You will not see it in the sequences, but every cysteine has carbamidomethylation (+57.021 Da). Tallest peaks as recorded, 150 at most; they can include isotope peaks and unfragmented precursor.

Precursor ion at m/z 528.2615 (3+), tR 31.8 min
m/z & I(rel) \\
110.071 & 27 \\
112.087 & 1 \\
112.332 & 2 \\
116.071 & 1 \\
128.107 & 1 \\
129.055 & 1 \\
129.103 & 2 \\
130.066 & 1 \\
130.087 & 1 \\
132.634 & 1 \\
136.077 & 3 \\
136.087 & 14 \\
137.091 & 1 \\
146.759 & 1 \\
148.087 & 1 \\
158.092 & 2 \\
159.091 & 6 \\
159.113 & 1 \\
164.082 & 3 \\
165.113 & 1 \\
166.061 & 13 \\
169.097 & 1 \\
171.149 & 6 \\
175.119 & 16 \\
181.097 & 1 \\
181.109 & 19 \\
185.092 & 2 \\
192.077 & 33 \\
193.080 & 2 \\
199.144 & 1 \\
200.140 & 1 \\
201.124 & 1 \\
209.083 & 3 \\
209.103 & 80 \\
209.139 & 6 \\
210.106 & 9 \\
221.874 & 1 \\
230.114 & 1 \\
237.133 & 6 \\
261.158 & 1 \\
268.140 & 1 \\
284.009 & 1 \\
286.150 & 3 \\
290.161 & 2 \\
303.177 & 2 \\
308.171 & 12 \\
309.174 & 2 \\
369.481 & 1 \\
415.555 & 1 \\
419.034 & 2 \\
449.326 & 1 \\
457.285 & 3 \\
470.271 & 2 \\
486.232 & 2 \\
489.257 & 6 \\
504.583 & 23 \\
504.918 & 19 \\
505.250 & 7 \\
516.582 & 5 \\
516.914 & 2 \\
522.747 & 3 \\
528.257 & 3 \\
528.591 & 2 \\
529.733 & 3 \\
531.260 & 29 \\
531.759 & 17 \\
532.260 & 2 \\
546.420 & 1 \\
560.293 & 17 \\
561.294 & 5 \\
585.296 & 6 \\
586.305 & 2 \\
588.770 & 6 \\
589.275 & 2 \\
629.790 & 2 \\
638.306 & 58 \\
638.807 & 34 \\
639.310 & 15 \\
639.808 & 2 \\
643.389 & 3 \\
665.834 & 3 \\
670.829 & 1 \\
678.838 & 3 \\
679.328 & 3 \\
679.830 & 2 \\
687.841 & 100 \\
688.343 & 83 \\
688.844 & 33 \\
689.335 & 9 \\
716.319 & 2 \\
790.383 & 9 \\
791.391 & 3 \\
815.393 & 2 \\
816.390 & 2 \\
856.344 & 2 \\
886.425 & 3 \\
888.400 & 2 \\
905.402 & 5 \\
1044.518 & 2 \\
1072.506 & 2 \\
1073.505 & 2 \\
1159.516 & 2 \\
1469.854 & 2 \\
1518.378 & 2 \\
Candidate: AHVVDRDTEAWQR
Match confidence: 0.99
Could also be: -
Modified residues: none
Elemental formula: C67H103N23O22
Precursor mass error: -1.3 ppm
Backbone bonds with an ion: 12 of 12
Protein: Endonuclease V (ENDOV, Q8N8Q3)
Location: 26-38
Protein's organism: Homo sapiens
Stretches of unproven order: none
Peak annotations:
110.071,Imm-H
112.087,Imm-R-NH3
158.092,y1-NH3
159.091,Imm-W
171.149,int. VV-CO
175.119,y1
181.109,a2
199.144,int. VV
209.103,b2
209.139,int. HV-CO
210.106,b2 iso1
237.133,int. HV
286.150,y2-NH3
290.161,b3-H2O
303.177,y2
308.171,b3
309.174,b3 iso1
470.271,int. VVDR
486.232,int. VDRD
489.257,y3
504.583,y12 3+
504.918,y12 3+ iso1
505.250,y12 3+ iso2
522.747,y8-NH3 2+
531.260,y8 2+
531.759,y8 2+ iso1
532.260,y8 2+ iso2
560.293,y4
561.294,y4 iso1
588.770,y9 2+
589.275,y9 2+ iso1
629.790,y10-NH3 2+
638.306,y10 2+
638.807,y10 2+ iso1
639.310,y10 2+ iso2
639.808,y10 2+ iso3
678.838,y11-H2O 2+
679.328,y11-NH3 2+
679.830,y11-NH3 2+ iso1
687.841,y11 2+
688.343,y11 2+ iso1
688.844,y11 2+ iso2
689.335,y5
790.383,y6
791.391,y6 iso1
905.402,y7
1159.516,y9-NH3

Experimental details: The analysed material came from Homo sapiens. The peptides come from proteins digested with trypsin. Ion dissociation was performed by HCD.